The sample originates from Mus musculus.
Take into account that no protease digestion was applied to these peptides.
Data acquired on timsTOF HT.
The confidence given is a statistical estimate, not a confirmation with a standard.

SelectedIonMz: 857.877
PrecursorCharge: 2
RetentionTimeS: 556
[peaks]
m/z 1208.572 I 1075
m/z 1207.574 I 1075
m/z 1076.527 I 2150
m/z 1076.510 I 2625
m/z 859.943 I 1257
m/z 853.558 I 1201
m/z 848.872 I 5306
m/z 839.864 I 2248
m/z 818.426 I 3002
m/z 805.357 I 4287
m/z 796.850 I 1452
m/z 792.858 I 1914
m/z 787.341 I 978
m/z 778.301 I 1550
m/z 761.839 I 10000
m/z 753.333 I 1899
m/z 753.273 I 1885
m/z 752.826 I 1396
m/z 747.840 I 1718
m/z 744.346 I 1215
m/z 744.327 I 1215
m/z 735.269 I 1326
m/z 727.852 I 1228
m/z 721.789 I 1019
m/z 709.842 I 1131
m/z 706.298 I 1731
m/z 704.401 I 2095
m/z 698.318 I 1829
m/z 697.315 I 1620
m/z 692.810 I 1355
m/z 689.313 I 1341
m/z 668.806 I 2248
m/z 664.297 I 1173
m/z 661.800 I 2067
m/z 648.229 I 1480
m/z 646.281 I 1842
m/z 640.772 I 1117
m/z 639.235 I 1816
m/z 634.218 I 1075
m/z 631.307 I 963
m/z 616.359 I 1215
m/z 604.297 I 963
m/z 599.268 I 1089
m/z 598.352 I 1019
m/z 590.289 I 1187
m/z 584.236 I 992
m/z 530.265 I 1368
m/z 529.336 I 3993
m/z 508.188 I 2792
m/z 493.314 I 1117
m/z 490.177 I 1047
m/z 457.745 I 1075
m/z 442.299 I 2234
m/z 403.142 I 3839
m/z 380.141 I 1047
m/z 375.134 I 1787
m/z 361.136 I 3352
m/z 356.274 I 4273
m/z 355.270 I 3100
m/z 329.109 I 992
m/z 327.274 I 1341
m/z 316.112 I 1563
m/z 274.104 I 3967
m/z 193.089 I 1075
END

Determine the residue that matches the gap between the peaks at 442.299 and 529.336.
The residue matching the gap of 87.037 is serine (S), residue mass 87.032.

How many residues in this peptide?
A total of 17 residues.

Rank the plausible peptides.
KIISSSSDGSNMEGESS
Certainty: very strong

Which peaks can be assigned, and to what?
b15++ (761.839); precursor-H2O++ (848.872); b16++ (805.357); b5+ (529.336); int. GES (274.104); y4-H2O+ (361.136); b3+ (355.270); b8+ (818.426); y5+ (508.188); b13++ (668.806); b4+ (442.299); b11+ (1076.527); b15-NH3++ (753.333); y7+ (753.273); y6+ (639.235); int. NME (375.134); b14++ (697.315); int. EGE (316.112); b16-NH3++ (796.850); b15-H2O++ (752.826); a3+ (327.274); y7-H2O+ (735.269); b6+ (616.359); b12+ (1207.574); b12+ 13C (1208.572); y5-H2O+ (490.177); b6-H2O+ (598.352)

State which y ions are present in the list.
y5, y6 and y7.